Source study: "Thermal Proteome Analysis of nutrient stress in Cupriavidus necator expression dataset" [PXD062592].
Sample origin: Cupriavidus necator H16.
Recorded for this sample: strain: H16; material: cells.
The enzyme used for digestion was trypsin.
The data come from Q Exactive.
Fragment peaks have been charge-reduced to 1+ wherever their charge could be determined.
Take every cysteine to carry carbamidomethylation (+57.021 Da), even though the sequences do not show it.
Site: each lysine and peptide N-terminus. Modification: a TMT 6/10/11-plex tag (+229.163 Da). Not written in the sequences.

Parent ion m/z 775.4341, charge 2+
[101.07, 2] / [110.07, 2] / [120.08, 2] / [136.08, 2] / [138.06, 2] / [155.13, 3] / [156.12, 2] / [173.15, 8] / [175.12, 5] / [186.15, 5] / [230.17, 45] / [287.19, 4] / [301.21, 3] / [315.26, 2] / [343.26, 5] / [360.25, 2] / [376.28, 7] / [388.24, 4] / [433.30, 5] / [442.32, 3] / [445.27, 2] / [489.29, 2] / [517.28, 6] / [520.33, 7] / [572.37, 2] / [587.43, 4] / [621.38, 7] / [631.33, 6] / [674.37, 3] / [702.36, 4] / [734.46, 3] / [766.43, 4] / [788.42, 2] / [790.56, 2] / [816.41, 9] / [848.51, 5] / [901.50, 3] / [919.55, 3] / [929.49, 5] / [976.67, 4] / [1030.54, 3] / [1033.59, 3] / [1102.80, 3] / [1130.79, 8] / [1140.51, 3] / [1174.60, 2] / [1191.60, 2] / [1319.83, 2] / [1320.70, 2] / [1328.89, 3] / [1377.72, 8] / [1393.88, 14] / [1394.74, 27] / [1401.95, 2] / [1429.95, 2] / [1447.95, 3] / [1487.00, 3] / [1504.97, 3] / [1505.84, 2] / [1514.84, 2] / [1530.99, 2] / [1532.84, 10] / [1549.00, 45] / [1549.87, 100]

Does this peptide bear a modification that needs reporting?
Negative.

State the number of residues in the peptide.
11 amino acid residues.

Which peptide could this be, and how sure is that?
GTENANLTSGK
P(correct): 99%

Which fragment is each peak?
m/z 376.28: y1
m/z 433.30: y2
m/z 520.33: y3
m/z 621.38: y4
m/z 734.46: y5
m/z 848.51: y6
m/z 919.55: y7
m/z 1033.59: y8
m/z 287.19: b1
m/z 388.24: b2
m/z 517.28: b3
m/z 631.33: b4
m/z 702.36: b5
m/z 816.41: b6
m/z 929.49: b7
m/z 1030.54: b8
m/z 1174.60: b10
m/z 360.25: a2
m/z 489.29: a3
m/z 674.37: a5
m/z 788.42: a6
m/z 901.50: a7
m/z 766.43: parent-H2O 2+
m/z 1549.87: parent
m/z 230.17: cleaved tag

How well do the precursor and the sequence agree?
Theoretical m/z = 775.4329, thus error = +1.5 ppm.

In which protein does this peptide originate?
Aspartate--tRNA(Asp/Asn) ligase (aspS, Q0KEG8), residues 84 to 94.